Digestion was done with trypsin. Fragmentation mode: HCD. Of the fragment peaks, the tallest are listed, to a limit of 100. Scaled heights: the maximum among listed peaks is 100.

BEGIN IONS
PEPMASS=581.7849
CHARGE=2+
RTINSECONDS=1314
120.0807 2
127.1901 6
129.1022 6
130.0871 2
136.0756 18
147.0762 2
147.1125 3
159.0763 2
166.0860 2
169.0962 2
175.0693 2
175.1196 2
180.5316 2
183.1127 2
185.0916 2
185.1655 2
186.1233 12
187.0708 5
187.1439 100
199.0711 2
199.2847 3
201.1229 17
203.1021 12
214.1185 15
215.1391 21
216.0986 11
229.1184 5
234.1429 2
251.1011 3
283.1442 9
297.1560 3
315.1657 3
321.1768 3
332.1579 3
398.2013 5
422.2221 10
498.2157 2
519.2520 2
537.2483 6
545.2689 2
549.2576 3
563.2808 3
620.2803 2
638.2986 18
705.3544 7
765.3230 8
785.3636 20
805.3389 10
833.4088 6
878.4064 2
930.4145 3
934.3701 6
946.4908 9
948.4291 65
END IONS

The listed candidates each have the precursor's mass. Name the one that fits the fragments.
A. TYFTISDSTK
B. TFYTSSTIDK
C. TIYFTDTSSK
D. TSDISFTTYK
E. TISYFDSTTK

TIYFTDTSSK (C). How many b and y ions does each candidate match? 2 for A, 1 for B, 9 for C, 1 for D and 3 for E.

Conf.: 0.99
Marked peaks: 120.0807 = imm F | 129.1022 = y1-H2O | 130.0871 = y1-NH3 | 136.0756 = imm Y | 147.0762 = internal SS-CO | 147.1125 = y1 | 175.0693 = internal SS | 187.1439 = a2 | 215.1391 = b2 | 234.1429 = y2 | 321.1768 = y3 | 422.2221 = y4 | 537.2483 = y5 | 620.2803 = y6-H2O | 638.2986 = y6 | 785.3636 = y7 | 930.4145 = y8-H2O | 948.4291 = y8
Likely also present: SQLQSVESQR (2+, m/z 581.30): 175.1196 = y1 | 216.0986 = b2 | 519.2520 = y4 | 705.3544 = y6 | 833.4088 = y7 | 946.4908 = y8